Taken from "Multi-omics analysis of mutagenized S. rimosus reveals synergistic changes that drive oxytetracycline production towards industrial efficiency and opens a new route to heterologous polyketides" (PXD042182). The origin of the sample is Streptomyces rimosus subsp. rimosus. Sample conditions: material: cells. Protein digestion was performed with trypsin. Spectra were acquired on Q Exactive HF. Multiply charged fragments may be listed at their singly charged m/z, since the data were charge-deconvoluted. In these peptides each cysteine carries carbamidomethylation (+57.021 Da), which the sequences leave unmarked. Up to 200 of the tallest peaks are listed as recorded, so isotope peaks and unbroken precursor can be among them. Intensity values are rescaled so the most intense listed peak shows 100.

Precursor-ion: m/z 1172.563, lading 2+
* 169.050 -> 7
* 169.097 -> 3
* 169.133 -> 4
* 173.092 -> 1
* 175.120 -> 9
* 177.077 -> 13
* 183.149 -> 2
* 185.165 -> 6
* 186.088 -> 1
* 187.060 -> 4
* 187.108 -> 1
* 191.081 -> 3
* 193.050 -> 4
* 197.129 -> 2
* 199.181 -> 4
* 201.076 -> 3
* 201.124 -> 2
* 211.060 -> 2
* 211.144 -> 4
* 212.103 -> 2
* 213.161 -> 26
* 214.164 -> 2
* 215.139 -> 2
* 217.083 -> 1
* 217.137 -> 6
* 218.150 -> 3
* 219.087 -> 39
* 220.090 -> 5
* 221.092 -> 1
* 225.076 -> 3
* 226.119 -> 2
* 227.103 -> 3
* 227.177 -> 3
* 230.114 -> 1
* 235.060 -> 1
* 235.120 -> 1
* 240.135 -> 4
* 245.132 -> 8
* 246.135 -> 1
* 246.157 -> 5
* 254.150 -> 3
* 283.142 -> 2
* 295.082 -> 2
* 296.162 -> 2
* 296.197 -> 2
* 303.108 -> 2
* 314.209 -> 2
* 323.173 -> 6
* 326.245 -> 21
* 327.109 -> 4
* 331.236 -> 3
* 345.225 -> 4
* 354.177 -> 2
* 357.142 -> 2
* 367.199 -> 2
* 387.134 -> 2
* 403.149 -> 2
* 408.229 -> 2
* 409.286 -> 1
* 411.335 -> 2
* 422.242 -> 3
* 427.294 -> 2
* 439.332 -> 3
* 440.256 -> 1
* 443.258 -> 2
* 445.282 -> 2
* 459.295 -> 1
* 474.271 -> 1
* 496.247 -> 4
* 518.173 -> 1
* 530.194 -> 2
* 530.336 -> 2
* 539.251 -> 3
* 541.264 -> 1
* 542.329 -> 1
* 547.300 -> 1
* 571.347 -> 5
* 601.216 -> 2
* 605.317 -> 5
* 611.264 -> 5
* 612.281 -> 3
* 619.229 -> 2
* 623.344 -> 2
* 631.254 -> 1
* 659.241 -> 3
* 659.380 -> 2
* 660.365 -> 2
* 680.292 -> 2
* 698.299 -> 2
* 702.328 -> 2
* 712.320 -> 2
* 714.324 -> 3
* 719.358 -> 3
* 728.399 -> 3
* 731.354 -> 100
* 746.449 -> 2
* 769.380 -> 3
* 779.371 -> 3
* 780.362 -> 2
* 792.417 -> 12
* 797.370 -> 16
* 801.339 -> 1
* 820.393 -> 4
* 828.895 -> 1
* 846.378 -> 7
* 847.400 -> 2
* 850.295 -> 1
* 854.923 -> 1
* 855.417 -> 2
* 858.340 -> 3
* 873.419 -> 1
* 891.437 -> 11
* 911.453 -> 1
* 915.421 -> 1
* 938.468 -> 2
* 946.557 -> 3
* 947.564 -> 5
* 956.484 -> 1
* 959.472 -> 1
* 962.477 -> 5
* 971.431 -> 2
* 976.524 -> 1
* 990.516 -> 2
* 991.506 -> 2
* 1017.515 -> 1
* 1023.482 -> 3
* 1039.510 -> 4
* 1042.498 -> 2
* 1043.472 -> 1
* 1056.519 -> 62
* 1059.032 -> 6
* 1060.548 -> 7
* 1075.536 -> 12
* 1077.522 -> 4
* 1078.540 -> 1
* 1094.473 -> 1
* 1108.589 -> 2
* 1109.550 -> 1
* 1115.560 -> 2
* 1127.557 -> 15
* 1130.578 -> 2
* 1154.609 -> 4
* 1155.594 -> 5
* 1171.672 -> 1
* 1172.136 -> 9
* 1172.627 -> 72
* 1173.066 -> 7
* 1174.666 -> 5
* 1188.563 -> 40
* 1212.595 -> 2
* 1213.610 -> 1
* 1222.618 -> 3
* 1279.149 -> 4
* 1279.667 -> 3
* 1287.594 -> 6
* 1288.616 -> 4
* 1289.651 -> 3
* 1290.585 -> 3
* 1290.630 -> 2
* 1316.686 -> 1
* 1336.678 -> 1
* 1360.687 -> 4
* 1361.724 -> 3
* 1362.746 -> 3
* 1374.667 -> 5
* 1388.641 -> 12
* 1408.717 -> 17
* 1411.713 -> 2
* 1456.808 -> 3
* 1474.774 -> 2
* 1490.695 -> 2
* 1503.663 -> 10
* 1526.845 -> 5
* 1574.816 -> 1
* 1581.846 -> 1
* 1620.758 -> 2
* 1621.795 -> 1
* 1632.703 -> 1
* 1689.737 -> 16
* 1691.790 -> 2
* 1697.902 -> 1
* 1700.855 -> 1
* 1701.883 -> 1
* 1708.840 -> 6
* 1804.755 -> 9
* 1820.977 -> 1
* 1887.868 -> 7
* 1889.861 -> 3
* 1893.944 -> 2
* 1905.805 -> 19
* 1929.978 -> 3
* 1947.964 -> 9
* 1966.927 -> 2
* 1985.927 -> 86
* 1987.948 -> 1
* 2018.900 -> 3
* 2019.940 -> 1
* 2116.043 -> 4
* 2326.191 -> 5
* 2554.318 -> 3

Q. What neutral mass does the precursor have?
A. From (m/z − 1.00728) × 2 we get 2343.111 Da.

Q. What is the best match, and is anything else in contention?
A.
1. IVLITDGEDTCAPLDPCEVAR [99%]

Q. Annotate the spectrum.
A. 175.120: y1 | 185.165: a2 | 213.161: b2 | 214.164: b2 13C | 246.157: y2 | 326.245: b3 | 345.225: y3 | 387.134: int PCE | 403.149: int TDGE | 411.335: a4 | 427.294: int VLIT | 439.332: b4 | 474.271: y4 | 714.324: y6-NH3 | 731.354: y6 | 846.378: y7 | 959.472: y8 | 1056.519: y9 | 1109.550: y10-H2O | 1127.557: y10 | 1287.594: y11 | 1288.616: b12 | 1388.641: y12 | 1503.663: y13 | 1632.703: y14 | 1689.737: y15 | 1804.755: y16 | 1905.805: y17 | 2018.900: y18

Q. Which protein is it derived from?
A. von Willebrand factor type A domain protein (SRIMR7_09425, A0ABY3YYI2), residues 153 to 173.